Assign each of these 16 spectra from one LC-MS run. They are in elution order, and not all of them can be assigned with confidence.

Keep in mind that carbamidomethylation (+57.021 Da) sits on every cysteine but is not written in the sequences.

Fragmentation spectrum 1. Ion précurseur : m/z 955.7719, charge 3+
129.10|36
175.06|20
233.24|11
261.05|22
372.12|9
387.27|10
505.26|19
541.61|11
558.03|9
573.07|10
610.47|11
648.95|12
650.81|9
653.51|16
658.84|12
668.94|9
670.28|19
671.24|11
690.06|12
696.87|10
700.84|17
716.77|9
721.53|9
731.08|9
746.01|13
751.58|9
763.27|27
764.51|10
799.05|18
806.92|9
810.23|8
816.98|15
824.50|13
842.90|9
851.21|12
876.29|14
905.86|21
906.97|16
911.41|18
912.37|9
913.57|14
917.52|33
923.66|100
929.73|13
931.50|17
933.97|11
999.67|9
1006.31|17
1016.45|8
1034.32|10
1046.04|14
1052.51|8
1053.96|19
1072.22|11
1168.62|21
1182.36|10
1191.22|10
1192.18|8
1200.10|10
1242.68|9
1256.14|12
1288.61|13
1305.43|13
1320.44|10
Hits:
- KEEQQNNQATAGEHDASITRS[Phospho]SLDR (35%)
- KEEQQNNQATAGEHDASITRSS[Phospho]LDR (30%)
- KEEQQNNQATAGEHDASIT[Phospho]RSSLDR (20%)
- KEEQQNNQATAGEHDAS[Phospho]ITRSSLDR (15%)
Same sequence; the site is what is uncertain.
Ion assignments for the first candidate:
| m/z | ion |
|---|---|
| 175.06 | y1 |
| 387.27 | b3 |
| 558.03 | y9²⁺ |
| 799.05 | y15-H3PO4²⁺ |
| 876.29 | b16²⁺ |
| 933.97 | y17²⁺ |
| 1016.45 | y9-H3PO4 |
| 1052.51 | b9-H2O |
| 1168.62 | y10-NH3 |
| 1191.22 | y22-H3PO4²⁺ |
| 1242.68 | b11 |
| 1288.61 | b23²⁺ |

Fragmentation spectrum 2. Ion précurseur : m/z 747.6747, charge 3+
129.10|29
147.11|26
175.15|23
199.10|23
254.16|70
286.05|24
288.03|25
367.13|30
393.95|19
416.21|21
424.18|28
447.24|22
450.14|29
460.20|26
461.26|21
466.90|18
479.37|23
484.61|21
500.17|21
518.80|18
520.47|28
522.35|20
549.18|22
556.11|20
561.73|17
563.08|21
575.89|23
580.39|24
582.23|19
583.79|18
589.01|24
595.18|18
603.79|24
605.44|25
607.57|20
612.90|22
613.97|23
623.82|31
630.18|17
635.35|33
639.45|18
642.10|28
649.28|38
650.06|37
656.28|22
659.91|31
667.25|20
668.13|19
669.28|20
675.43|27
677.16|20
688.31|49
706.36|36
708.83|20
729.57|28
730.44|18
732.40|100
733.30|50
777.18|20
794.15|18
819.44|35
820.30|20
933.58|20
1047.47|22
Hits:
- RPTS[Phospho]PSISGSGSGGNSPSSSAGAR (75%)
- RPT[Phospho]SPSISGSGSGGNSPSSSAGAR (15%)
Same sequence; the site is what is uncertain.
Ion assignments for the first candidate:
| m/z | ion |
|---|---|
| 129.10 | a1 |
| 175.15 | y1 |
| 254.16 | b2 |
| 424.18 | b4-H3PO4 |
| 461.26 | y5 |
| 522.35 | b4 |
| 635.35 | y7 |
| 688.31 | b6-H2O |
| 706.36 | b6 |
| 732.40 | y8 |
| 733.30 | y8 iso1 |
| 819.44 | y9 or b7 |
| 933.58 | y10 |
| 1047.47 | y12 |

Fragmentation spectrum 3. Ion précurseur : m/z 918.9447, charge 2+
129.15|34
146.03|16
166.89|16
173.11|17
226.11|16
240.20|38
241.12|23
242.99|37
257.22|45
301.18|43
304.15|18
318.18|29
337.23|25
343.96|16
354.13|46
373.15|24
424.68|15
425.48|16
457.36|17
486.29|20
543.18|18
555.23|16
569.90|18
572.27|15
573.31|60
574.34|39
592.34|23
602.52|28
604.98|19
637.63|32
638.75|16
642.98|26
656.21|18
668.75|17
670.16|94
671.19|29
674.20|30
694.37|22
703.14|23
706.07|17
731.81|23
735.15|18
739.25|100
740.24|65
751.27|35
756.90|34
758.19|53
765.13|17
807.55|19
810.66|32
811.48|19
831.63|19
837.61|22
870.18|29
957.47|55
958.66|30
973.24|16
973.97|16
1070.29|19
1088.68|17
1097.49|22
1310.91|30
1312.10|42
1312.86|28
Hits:
- TAQQPQQFAPS[Phospho]PSNKK (95%)
Ion assignments:
| m/z | ion |
|---|---|
| 129.15 | y1-H2O |
| 173.11 | b2 |
| 257.22 | y2-H2O |
| 301.18 | b3 |
| 555.23 | y5-H2O |
| 573.31 | y5 |
| 592.34 | y10²⁺ |
| 739.25 | y7-H3PO4 |
| 870.18 | prec-H3PO4²⁺ |
| 957.47 | y9-H3PO4 |
| 958.66 | y9-H3PO4 iso1 |
| 1097.49 | b10 |

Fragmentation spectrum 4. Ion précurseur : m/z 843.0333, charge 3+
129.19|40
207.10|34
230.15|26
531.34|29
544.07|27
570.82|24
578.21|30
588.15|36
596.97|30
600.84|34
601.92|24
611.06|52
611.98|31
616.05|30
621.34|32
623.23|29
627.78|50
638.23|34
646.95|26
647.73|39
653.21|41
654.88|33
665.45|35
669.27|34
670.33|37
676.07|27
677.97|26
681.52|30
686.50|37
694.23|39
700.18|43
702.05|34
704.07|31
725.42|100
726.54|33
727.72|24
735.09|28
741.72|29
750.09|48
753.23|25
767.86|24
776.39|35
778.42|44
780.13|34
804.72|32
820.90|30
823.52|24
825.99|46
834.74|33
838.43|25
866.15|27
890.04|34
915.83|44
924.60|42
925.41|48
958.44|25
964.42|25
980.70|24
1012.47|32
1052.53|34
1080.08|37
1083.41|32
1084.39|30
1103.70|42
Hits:
- KTS[Phospho]VS[Phospho]TNAENDHASSLHEGNLR (30%)
- KTS[Phospho]VST[Phospho]NAENDHASSLHEGNLR (20%)
- KTSVS[Phospho]T[Phospho]NAENDHASSLHEGNLR (20%)
- KTS[Phospho]VSTNAENDHAS[Phospho]SLHEGNLR (5%)
- something else (25%)
Same sequence; the site is what is uncertain.
Ion assignments for the first candidate:
| m/z | ion |
|---|---|
| 230.15 | b2 |
| 588.15 | y5 |
| 611.06 | y11²⁺ |
| 677.97 | y18³⁺ |
| 725.42 | y6 or y13²⁺ |
| 753.23 | b14-H3PO4²⁺ |
| 767.86 | y21-H3PO4³⁺ |
| 838.43 | y7 |
| 925.41 | y8 |
| 1012.47 | y9 |
| 1083.41 | y10 |

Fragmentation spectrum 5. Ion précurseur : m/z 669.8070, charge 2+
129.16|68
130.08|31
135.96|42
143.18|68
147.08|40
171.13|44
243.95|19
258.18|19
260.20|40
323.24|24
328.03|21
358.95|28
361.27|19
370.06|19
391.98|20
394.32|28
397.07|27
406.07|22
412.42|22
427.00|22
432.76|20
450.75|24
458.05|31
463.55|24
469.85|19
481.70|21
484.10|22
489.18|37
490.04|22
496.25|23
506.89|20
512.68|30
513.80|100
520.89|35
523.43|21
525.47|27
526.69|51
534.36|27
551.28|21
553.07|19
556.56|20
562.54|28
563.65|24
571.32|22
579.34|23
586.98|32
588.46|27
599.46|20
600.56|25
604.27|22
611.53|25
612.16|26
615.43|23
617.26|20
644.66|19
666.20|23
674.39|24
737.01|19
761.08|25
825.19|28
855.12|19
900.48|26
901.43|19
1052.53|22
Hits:
- AVTS[Phospho]PEGQNDLK (85%)
- AVT[Phospho]SPEGQNDLK (10%)
Same sequence; the site is what is uncertain.
Ion assignments for the first candidate:
| m/z | ion |
|---|---|
| 129.16 | y1-H2O |
| 143.18 | a2 |
| 147.08 | y1 |
| 171.13 | b2 |
| 260.20 | y2 |
| 450.75 | y8²⁺ |
| 489.18 | y4 |
| 534.36 | y9²⁺ |
| 617.26 | y5 |
| 674.39 | y6 |
| 900.48 | y8 |

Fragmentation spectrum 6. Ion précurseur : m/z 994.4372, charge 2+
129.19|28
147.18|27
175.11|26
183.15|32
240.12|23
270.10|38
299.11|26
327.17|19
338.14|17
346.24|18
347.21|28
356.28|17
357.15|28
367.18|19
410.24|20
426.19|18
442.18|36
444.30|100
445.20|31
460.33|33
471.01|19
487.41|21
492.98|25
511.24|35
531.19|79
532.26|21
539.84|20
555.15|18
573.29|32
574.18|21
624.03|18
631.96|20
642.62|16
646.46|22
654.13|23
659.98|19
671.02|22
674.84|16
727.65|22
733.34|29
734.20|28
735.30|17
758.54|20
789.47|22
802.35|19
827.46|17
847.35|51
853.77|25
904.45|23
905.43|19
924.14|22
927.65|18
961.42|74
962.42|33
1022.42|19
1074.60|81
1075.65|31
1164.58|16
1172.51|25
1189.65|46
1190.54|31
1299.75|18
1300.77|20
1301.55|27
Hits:
- LS[Phospho]SSSEQDLNNSDSPSIK (45%)
- LSSSS[Phospho]EQDLNNSDSPSIK (25%)
- LSS[Phospho]SSEQDLNNSDSPSIK (15%)
- LSSS[Phospho]SEQDLNNSDSPSIK (10%)
Same sequence; the site is what is uncertain.
Ion assignments for the first candidate:
| m/z | ion |
|---|---|
| 147.18 | y1 |
| 183.15 | b2-H3PO4 |
| 270.10 | b3-H3PO4 |
| 347.21 | y3 |
| 357.15 | b4-H3PO4 |
| 444.30 | y4 |
| 445.20 | y4 iso1 |
| 531.19 | y5 |
| 532.26 | y5 iso1 |
| 573.29 | b6-H3PO4 |
| 646.46 | y6 |
| 733.34 | y7 |
| 847.35 | y8 |
| 961.42 | y9 |
| 962.42 | y9 iso1 |
| 1074.60 | y10 |
| 1075.65 | y10 iso1 |
| 1172.51 | y11-NH3 |
| 1189.65 | y11 |
| 1190.54 | y11 iso1 |

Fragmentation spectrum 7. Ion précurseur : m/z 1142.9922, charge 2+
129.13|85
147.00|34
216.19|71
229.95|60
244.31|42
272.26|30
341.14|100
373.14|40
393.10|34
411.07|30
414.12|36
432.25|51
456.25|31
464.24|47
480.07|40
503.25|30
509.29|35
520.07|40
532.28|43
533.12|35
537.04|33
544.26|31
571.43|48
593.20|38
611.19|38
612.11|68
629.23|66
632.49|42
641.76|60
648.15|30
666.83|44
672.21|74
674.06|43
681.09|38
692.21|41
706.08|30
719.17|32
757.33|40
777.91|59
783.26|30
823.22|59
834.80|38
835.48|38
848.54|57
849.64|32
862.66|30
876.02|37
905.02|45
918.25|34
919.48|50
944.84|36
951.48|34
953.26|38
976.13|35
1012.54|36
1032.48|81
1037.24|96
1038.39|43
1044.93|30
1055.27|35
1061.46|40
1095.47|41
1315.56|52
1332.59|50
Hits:
- NDDSKS[Phospho]PENADIAESEINTR (85%)
- NDDS[Phospho]KSPENADIAESEINTR (15%)
Same sequence; the site is what is uncertain.
Ion assignments for the first candidate:
| m/z | ion |
|---|---|
| 229.95 | b2 |
| 414.12 | b4-H2O |
| 432.25 | b4 |
| 503.25 | y4 |
| 629.23 | b6-H3PO4 |
| 632.49 | y5 |
| 666.83 | y12²⁺ |
| 848.54 | y7 |
| 849.64 | y7 iso1 |
| 919.48 | y8 |
| 953.26 | b8 |
| 1032.48 | y9 |
| 1332.59 | y12 |

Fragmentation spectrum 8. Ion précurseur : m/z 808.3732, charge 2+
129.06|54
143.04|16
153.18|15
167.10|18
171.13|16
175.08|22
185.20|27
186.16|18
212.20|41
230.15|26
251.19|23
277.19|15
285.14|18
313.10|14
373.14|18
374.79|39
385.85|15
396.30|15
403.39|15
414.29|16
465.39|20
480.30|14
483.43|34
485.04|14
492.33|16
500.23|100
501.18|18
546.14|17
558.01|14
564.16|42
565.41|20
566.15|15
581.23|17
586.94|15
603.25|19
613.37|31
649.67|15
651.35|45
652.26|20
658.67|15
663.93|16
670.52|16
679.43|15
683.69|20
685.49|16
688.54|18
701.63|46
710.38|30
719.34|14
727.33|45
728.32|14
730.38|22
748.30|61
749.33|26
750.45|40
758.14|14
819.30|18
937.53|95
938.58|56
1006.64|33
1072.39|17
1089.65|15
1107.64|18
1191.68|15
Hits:
- KTT[Phospho]TS[Phospho]PINIPGGNR (80%)
- KTTT[Phospho]S[Phospho]PINIPGGNR (10%)
- KT[Phospho]TTS[Phospho]PINIPGGNR (5%)
Same sequence; the site is what is uncertain.
Ion assignments for the first candidate:
| m/z | ion |
|---|---|
| 175.08 | y1 |
| 212.20 | b2-H2O |
| 230.15 | b2 |
| 313.10 | b3-H3PO4 |
| 396.30 | b7-H3PO4²⁺ |
| 414.29 | b4-H3PO4 |
| 500.23 | y5 |
| 501.18 | y5 iso1 |
| 581.23 | b5-H3PO4 |
| 586.94 | b11-H3PO4²⁺ |
| 603.25 | y11²⁺ |
| 613.37 | y6 |
| 710.38 | y7-NH3 |
| 727.33 | y7 |
| 728.32 | y7 iso1 |
| 748.30 | a6 |
| 758.14 | b6-H2O |
| 937.53 | y9 |
| 938.58 | y9 iso1 |
| 1006.64 | y10-H3PO4 |
| 1107.64 | y11-H3PO4 |

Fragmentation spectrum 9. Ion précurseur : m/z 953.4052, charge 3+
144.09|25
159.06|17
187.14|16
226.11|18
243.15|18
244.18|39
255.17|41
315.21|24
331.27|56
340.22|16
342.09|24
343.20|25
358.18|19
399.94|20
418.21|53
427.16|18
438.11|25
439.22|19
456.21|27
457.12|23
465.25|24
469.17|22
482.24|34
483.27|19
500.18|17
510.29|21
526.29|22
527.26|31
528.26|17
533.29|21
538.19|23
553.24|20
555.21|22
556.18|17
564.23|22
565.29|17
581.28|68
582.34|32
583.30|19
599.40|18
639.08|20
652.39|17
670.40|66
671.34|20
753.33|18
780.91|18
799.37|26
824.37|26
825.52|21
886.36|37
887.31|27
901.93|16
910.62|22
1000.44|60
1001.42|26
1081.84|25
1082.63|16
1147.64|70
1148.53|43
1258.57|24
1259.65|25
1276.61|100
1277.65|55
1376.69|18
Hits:
- TSQS[Phospho]NVGDAVGNADSVEFNSEHDSPSK (60%)
- TS[Phospho]QSNVGDAVGNADSVEFNSEHDSPSK (25%)
- T[Phospho]SQSNVGDAVGNADSVEFNSEHDSPSK (10%)
Same sequence; the site is what is uncertain.
Ion assignments for the first candidate:
| m/z | ion |
|---|---|
| 331.27 | y3 |
| 418.21 | y4 |
| 456.21 | a4 |
| 500.18 | b5-H3PO4 |
| 533.29 | y5 |
| 599.40 | b6-H3PO4 |
| 639.08 | y11²⁺ |
| 652.39 | y6-H2O |
| 670.40 | y6 |
| 671.34 | y6 iso1 |
| 799.37 | y7 |
| 886.36 | y8 |
| 887.31 | y8 iso1 |
| 910.62 | y17²⁺ |
| 1000.44 | y9 |
| 1001.42 | y9 iso1 |
| 1081.84 | y21²⁺ |
| 1147.64 | y10 |
| 1148.53 | y10 iso1 |
| 1258.57 | y11-H2O |
| 1276.61 | y11 |
| 1277.65 | y11 iso1 |

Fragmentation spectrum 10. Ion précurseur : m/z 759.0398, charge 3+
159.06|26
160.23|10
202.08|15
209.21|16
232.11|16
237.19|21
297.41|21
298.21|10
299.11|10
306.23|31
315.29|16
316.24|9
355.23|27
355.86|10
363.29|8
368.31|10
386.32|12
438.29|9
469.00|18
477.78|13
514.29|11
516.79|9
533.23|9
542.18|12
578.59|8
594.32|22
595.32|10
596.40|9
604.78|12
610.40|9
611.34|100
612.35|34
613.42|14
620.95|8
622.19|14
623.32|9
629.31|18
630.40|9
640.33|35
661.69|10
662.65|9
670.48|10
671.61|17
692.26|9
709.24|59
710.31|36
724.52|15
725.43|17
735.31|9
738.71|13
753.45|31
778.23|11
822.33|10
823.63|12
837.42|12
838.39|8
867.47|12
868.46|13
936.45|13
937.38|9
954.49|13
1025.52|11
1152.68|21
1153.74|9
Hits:
- HVTSNTLNSAGGNSLLPQAT[Phospho]GR (99%)
Ion assignments:
| m/z | ion |
|---|---|
| 209.21 | a2 |
| 232.11 | y2 |
| 237.19 | b2 |
| 306.23 | y6-H3PO4²⁺ |
| 315.29 | y3-H3PO4 |
| 355.23 | y6²⁺ |
| 386.32 | y4-H3PO4 |
| 477.78 | b9²⁺ |
| 514.29 | y5-H3PO4 |
| 594.32 | y5-H2O |
| 595.32 | y5-H2O iso1 |
| 611.34 | y6-H3PO4 |
| 640.33 | b6 |
| 709.24 | y6 |
| 724.52 | y7-H3PO4 |
| 725.43 | a7 |
| 753.45 | b7 |
| 822.33 | y7 |
| 823.63 | b17-H2O²⁺ |
| 867.47 | b8 |
| 936.45 | b9-H2O |
| 937.38 | b9-H2O iso1 |
| 954.49 | b9 |
| 1025.52 | b10 |
| 1152.68 | y12-H3PO4 |
| 1153.74 | y12-H3PO4 iso1 |

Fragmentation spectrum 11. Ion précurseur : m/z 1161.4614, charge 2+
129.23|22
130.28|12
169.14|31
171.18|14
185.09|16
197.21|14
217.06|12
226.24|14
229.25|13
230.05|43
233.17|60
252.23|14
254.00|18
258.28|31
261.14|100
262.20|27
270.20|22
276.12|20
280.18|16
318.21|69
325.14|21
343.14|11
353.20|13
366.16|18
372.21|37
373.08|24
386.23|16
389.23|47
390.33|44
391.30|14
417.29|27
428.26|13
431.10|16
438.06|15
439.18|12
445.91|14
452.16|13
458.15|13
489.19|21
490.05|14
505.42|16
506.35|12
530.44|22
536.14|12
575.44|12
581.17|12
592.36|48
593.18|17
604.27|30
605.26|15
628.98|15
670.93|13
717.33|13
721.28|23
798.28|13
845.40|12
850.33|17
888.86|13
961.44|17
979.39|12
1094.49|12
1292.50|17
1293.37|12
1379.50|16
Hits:
- M[Oxidation]IGVLNNSSES[Phospho]DEEESNDEK (55%)
- M[Oxidation]IGVLNNSS[Phospho]ESDEEESNDEK (40%)
Same sequence; the site is what is uncertain.
Ion assignments for the first candidate:
| m/z | ion |
|---|---|
| 129.23 | y1-H2O |
| 233.17 | a2 |
| 261.14 | b2 |
| 276.12 | y2 |
| 318.21 | b3 |
| 389.23 | a4 |
| 417.29 | b4 |
| 505.42 | y4 |
| 530.44 | b5 |
| 592.36 | y5 |
| 593.18 | y5 iso1 |
| 721.28 | y6 |
| 845.40 | b8 |
| 850.33 | y7 |
| 961.44 | y8-H2O |
| 979.39 | y8 |
| 1094.49 | y9 |
| 1292.50 | y11-H3PO4 |
| 1293.37 | y11-H3PO4 iso1 |
| 1379.50 | y12-H3PO4 |

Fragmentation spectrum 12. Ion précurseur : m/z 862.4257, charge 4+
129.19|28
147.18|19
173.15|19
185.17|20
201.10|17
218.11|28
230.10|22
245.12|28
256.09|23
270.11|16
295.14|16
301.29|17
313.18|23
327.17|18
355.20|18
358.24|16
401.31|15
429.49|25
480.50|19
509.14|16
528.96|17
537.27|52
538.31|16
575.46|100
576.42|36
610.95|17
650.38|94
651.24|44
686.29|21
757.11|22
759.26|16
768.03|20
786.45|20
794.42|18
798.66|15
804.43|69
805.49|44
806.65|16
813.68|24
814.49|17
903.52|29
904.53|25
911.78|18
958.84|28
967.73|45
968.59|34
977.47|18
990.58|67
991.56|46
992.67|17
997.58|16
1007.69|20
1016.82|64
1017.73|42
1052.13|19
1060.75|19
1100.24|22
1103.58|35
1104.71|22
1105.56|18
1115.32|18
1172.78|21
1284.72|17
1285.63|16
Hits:
- TAQVHIPTENEANKS[Phospho]TDDPSQLSVTQPFIAK (45%)
- TAQVHIPTENEANKSTDDPS[Phospho]QLSVTQPFIAK (30%)
- TAQVHIPTENEANKST[Phospho]DDPSQLSVTQPFIAK (20%)
Same sequence; the site is what is uncertain.
Ion assignments for the first candidate:
| m/z | ion |
|---|---|
| 129.19 | y1-H2O |
| 147.18 | y1 |
| 173.15 | b2 |
| 201.10 | y2-NH3 |
| 218.11 | y2 |
| 301.29 | b3 |
| 313.18 | y3-H2O |
| 537.27 | b5 |
| 538.31 | b5 iso1 |
| 575.46 | y5 |
| 576.42 | y5 iso1 |
| 610.95 | b11²⁺ |
| 650.38 | b6 |
| 651.24 | b6 iso1 |
| 786.45 | y7-H2O |
| 804.43 | y7 |
| 805.49 | y7 iso1 |
| 903.52 | y8 |
| 958.84 | b17²⁺ |
| 967.73 | b18-H3PO4²⁺ |
| 977.47 | b9 |
| 990.58 | y9 |
| 991.56 | y9 iso1 |
| 1016.82 | y27³⁺ or b18²⁺ |
| 1103.58 | y10 |
| 1104.71 | y10 iso1 |
| 1172.78 | b21²⁺ |

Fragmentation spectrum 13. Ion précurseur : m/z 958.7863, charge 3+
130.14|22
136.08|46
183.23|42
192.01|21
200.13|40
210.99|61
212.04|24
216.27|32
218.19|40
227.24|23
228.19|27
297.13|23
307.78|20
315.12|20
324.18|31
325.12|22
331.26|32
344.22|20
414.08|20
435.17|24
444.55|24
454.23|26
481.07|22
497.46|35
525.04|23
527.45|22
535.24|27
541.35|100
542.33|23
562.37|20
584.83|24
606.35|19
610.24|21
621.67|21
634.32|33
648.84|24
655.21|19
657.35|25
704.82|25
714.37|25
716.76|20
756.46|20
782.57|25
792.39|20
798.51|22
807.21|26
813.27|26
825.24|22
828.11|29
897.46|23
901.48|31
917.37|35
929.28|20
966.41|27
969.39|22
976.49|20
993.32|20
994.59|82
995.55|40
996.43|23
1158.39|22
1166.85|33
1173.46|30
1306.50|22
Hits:
- VQSQSNYGIYS[Phospho]SDAQGDPNLEPLIAK (20%)
- VQSQSNYGIYSS[Phospho]DAQGDPNLEPLIAK (20%)
- VQSQS[Phospho]NYGIYSSDAQGDPNLEPLIAK (20%)
- VQS[Phospho]QSNYGIYSSDAQGDPNLEPLIAK (10%)
- something else (30%)
Same sequence; the site is what is uncertain.
Ion assignments for the first candidate:
| m/z | ion |
|---|---|
| 130.14 | y1-NH3 |
| 136.08 | immonium Y |
| 200.13 | a2 or y2-H2O |
| 218.19 | y2 |
| 228.19 | b2 |
| 297.13 | b3-H2O |
| 315.12 | b3 |
| 331.26 | y3 |
| 541.35 | y5 |
| 542.33 | y5 iso1 |
| 897.46 | y8 |
| 994.59 | y9 |
| 995.55 | y9 iso1 |
| 1173.46 | y21²⁺ |

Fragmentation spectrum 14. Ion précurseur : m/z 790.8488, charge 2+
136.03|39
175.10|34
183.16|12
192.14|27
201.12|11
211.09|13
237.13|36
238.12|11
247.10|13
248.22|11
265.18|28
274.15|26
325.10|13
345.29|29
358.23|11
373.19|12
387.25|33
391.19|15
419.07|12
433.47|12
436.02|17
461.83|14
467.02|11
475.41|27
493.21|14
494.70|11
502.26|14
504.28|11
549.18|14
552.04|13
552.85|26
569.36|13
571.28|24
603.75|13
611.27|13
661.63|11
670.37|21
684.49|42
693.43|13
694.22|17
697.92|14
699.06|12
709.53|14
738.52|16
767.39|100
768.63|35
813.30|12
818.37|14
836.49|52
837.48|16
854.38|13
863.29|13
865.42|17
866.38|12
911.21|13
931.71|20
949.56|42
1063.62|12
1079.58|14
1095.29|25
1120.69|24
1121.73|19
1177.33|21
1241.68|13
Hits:
- YTGNLS[Phospho]PVS[Phospho]DIVR (99%)
Ion assignments:
| m/z | ion |
|---|---|
| 175.10 | y1 |
| 237.13 | a2 |
| 247.10 | b2-H2O |
| 265.18 | b2 |
| 274.15 | y2 |
| 387.25 | y3 |
| 419.07 | b4-NH3 |
| 433.47 | y7²⁺ |
| 436.02 | b4 |
| 502.26 | y4 |
| 549.18 | b5 |
| 571.28 | y5-H3PO4 |
| 670.37 | y6-H3PO4 |
| 709.53 | y12²⁺ |
| 767.39 | y7-H3PO4 |
| 813.30 | b7 |
| 865.42 | y7 |
| 866.38 | y7 iso1 |
| 1177.33 | b10-NH3 |

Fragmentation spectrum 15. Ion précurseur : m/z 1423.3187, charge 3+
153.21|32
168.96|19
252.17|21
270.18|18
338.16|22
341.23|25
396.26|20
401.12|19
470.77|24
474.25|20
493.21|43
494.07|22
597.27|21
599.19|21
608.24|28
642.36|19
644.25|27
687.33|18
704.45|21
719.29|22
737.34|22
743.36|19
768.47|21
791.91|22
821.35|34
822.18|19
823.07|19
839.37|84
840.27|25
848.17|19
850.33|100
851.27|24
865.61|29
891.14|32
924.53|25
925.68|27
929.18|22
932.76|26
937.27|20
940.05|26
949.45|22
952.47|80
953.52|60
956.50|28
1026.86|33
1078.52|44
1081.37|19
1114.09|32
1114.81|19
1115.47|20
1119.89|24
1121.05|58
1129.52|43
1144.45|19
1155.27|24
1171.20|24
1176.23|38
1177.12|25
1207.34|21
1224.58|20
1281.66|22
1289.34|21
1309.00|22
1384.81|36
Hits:
- DNTGNLSHIPGEWEAT[Phospho]PATASTDVLSNETTEVIEDGSTTK (50%)
- DNTGNLSHIPGEWEATPATASTDVLS[Phospho]NETTEVIEDGSTTK (15%)
- DNTGNLSHIPGEWEATPATASTDVLSNET[Phospho]TEVIEDGSTTK (5%)
- DNTGNLSHIPGEWEATPAT[Phospho]ASTDVLSNETTEVIEDGSTTK (5%)
- something else (25%)
Same sequence; the site is what is uncertain.
Ion assignments for the first candidate:
| m/z | ion |
|---|---|
| 493.21 | y5 |
| 597.27 | b6-H2O |
| 608.24 | y6 |
| 719.29 | y7-H2O |
| 737.34 | y7 |
| 821.35 | b8-H2O |
| 822.18 | b8-H2O iso1 |
| 839.37 | b8 |
| 840.27 | b8 iso1 |
| 850.33 | y8 |
| 851.27 | y8 iso1 |
| 949.45 | y9 |
| 952.47 | b9 |
| 953.52 | b9 iso1 |
| 1078.52 | y10 |
| 1115.47 | b21²⁺ |

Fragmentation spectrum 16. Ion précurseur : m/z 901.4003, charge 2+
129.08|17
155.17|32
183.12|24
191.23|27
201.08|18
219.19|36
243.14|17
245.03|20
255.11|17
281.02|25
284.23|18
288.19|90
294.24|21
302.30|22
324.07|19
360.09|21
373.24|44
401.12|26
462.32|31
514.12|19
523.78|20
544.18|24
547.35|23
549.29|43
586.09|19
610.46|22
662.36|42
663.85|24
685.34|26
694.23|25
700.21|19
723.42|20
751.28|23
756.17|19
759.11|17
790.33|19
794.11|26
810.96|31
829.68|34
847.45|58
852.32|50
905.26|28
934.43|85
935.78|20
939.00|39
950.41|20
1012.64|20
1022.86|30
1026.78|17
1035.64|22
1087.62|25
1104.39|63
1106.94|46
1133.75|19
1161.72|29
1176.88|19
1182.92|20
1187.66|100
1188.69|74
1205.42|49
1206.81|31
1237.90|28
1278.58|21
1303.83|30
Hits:
- AFS[Phospho]ITS[Phospho]TSGQLSSLSR (75%)
- AFS[Phospho]IT[Phospho]STSGQLSSLSR (10%)
- AFS[Phospho]ITST[Phospho]SGQLSSLSR (10%)
Same sequence; the site is what is uncertain.
Ion assignments for the first candidate:
| m/z | ion |
|---|---|
| 191.23 | a2 |
| 201.08 | b2-H2O |
| 219.19 | b2 |
| 245.03 | y2-NH3 |
| 288.19 | b3-H3PO4 |
| 401.12 | b4-H3PO4 |
| 462.32 | y4 |
| 549.29 | y5 |
| 662.36 | y6 |
| 790.33 | y7 |
| 847.45 | y8 |
| 852.32 | prec-H3PO4²⁺ |
| 934.43 | y9 |
| 1035.64 | y10 |
| 1104.39 | y11-H3PO4 |
| 1205.42 | y12-H3PO4 |
| 1303.83 | y12 |

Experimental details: The biological material was derived from Saccharomyces cerevisiae. Proteins reduced/alkylated (TCEP, iodoacetamide), digested with LysC then trypsin, C18 desalted, phosphopeptides enriched with Ti(IV)-IMAC (flow-through kept for total protein); label-free LC-MS/MS on Orbitrap Fusion Lumos. The protease used was trypsin. Mass spectrometer: Orbitrap Fusion Lumos. Low-resolution MS/MS; allow 0.5 m/z on fragment masses.